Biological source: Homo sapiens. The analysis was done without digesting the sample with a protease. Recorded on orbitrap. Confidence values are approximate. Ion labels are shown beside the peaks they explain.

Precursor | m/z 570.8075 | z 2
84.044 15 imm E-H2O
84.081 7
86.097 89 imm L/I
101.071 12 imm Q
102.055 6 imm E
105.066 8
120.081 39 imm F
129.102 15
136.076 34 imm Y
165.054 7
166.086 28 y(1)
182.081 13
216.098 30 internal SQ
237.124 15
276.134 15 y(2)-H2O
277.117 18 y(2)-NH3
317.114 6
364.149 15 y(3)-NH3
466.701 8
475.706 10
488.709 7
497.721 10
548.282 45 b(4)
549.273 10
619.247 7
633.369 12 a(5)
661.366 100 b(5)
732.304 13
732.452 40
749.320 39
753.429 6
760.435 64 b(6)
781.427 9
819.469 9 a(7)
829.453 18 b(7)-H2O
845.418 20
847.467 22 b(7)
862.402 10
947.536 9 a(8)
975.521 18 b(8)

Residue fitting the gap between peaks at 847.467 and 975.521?
A difference of 128.054 is observed; it matches glutamine (Q), residue mass 128.059.

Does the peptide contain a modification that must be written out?
No, nothing to report.

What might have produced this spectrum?
#1 RYVEIVSQF (confidence 99%)

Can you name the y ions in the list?
y1.